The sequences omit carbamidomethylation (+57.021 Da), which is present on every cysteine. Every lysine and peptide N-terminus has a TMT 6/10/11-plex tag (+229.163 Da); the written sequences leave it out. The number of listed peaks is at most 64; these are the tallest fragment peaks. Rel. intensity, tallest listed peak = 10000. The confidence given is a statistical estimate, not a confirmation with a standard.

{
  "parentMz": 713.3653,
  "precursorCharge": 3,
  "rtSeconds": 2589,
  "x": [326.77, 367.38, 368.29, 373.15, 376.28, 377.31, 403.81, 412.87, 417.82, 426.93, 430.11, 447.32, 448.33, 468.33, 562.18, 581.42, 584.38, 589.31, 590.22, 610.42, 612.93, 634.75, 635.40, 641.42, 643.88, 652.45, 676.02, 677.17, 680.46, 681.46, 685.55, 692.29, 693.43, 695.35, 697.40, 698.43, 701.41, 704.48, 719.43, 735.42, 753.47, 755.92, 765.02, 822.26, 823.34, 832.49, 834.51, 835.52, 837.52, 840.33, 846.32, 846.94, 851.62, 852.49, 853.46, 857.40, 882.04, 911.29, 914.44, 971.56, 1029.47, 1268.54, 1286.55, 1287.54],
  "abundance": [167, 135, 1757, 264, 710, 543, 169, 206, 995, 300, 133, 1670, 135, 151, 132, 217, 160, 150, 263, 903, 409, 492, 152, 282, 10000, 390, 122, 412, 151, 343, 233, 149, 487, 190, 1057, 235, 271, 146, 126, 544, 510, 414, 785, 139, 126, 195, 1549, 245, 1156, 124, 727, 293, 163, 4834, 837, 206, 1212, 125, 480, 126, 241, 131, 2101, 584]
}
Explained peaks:
376.28,y1
447.32,y2
610.42,y3
697.40,y4
857.40,y5
914.44,y6
1029.47,y7
1286.55,y9
643.88,y9++
693.43,y10++
581.42,b3
652.45,b4
753.47,b5
852.49,b6
426.93,b6++
612.93,b9++
641.42,b10++
765.02,b12++
846.32,b13++
882.04,b14++
634.75,y9-H2O++
368.29,b5-H2O++
834.51,b6-H2O
417.82,b6-H2O++
755.92,b12-H2O++
837.52,b13-H2O++
448.33,y2 iso1
698.43,y4 iso1
835.52,b6-H2O iso1
853.46,b6 iso1
1287.54,y9 iso1
Call: HTLATVPCDGCSYAK
Confidence in the match: confident
Competing matches: none found
Chemical formula: C86[13C]8H150N22[15N]2O28S2; Calculated mass: 2137.0702 Da; Precursor mass error: +1.8 ppm; Cleavages seen: 11 of 14; Protein match: Protein-lysine N-methyltransferase SMYD4 (SMYD4, Q8IYR2); Position in protein: 302-316; Taxon: Homo sapiens; Measured neutral mass: 2137.074 Da; Order not shown by the fragments: H1-L3, P7-C8

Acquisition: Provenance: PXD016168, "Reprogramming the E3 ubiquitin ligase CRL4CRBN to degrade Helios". Biological source: Homo sapiens. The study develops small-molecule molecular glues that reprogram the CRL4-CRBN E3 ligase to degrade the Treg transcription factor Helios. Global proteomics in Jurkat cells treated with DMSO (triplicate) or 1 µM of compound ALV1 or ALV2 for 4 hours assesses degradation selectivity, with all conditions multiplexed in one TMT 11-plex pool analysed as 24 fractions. Recorded for this sample: run type: fraction series; strain: Jurkat; material: cells; health: T-cell acute lymphoblastic leukemia cell line; time: 4 hours; tmt channels: vehicle (DMSO) x3, ALV1 1 µM, ALV2 1 µM; fraction: 1. Proteolytic enzyme: trypsin. Instrument: Orbitrap Fusion Lumos; fragmentation: CID. Fragment masses are of low resolution, good to about 0.5 m/z.